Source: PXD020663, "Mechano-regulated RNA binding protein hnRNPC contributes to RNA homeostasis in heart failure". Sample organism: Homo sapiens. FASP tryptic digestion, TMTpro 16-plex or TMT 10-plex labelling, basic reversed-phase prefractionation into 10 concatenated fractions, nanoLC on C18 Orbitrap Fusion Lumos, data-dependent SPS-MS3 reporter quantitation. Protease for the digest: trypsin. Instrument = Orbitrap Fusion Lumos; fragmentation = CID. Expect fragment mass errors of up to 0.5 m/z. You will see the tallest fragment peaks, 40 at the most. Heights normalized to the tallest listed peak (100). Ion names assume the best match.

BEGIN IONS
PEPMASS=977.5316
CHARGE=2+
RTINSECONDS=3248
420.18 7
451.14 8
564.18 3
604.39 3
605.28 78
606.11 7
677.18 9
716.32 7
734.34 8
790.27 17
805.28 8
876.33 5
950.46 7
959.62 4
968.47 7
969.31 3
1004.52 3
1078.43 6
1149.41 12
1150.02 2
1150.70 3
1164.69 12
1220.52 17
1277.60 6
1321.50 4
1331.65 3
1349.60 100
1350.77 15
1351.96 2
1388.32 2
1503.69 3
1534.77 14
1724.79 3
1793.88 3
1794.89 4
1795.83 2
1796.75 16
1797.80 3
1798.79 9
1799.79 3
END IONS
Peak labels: 451.14 [y1] | 605.28 [y3] | 734.34 [y4] | 805.28 [y5] | 876.33 [y6] | 1004.52 [y7] | 1164.69 [y8] | 1277.60 [y9] | 1534.77 [y12] | 420.18 [b1] | 564.18 [b3] | 677.18 [b4] | 790.27 [b5] | 950.46 [b6] | 1078.43 [b7] | 1149.41 [b8] | 1220.52 [b9] | 1349.60 [b10] | 1503.69 [b12] | 716.32 [y4-H2O] | 1331.65 [b10-H2O] | 1321.50 [a10] | 968.47 [precursor-H2O^2] | 606.11 [y3 iso1] | 1350.77 [b10 iso1]
Sequence: [TMTpro]-DGSLIC[Carbamidomethyl]QAAEPGK[TMTpro]
Estimated probability: 0.99
Mods: a TMTpro tag on the N-terminus, carbamidomethylation on C6 and a TMTpro tag on K13; Calculated monoisotopic mass: 1953.0487 Da; Explained intensity: 86%; Cleavages seen: 10 of 12; Protein match: Myomesin-2 (MYOM2, P54296); Protein positions: 190-202; Precursor neutral mass: 1953.049 Da